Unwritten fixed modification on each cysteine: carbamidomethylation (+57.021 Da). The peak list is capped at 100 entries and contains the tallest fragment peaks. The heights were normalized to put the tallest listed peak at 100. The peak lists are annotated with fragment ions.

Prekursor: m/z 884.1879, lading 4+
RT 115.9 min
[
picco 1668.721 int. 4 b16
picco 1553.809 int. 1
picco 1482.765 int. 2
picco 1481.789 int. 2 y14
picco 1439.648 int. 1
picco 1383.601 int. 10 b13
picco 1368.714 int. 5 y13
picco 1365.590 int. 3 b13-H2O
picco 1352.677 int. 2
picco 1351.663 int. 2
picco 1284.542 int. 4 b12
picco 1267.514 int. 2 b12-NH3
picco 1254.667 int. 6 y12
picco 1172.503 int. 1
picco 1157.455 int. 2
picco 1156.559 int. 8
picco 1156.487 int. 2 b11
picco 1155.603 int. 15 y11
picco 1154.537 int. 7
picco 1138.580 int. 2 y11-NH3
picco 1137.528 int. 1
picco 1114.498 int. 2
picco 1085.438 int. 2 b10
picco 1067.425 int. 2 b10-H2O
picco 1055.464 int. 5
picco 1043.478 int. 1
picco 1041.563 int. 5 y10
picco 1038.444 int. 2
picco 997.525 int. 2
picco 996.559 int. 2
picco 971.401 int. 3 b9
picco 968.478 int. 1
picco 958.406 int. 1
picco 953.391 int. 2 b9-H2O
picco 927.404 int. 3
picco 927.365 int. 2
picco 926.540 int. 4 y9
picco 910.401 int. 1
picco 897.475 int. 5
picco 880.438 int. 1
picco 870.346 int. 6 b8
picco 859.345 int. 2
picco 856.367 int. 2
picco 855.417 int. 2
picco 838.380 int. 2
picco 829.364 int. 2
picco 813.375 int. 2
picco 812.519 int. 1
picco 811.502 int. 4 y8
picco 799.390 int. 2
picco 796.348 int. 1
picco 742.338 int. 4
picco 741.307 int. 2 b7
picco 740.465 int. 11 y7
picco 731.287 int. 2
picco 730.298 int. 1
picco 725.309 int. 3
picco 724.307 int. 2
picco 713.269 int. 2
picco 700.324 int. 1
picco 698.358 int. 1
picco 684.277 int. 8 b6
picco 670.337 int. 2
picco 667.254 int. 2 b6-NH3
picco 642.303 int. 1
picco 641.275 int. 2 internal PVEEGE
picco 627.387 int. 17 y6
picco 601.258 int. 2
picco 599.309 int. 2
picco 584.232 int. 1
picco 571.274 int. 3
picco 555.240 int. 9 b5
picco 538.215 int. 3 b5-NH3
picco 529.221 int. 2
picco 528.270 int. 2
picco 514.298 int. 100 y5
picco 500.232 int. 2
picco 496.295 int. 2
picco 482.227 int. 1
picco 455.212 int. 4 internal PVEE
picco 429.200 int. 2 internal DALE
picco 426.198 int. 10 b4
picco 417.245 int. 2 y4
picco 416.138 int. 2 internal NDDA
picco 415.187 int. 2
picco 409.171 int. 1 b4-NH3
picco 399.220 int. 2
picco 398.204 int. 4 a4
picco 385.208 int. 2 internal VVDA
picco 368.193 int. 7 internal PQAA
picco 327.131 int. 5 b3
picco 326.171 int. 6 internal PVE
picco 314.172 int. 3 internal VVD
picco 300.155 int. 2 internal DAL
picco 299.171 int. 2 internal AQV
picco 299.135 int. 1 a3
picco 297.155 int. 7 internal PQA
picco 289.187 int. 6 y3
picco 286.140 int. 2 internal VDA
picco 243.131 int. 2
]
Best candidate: DNPVEEGETNAQVVDALEAALNVNDDALIPQAAK
Chance of being right: 99%
Other possibilities: -
PTMs: none; Share of listed intensity explained: 73%; Bond coverage: 24 of 33; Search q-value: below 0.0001; Protein: Uncharacterized protein (SMACR_04104, A0A8S8ZM14); Measured neutral mass: 3532.722 Da; Order not shown by the fragments: D1-P3, V14-A16, L17-A20, A32-K34

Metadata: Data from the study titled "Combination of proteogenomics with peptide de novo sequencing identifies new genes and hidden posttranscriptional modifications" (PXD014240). Derived from Sordaria macrospora. Experimental condition: strain: R19027 (wild type); genotype: wild type; genome: PRJNA391581; material: mycelium; time: 7 days; medium: BMM liquid medium; method: trypsin digestion, pH 8. Peptides were generated by digestion with trypsin.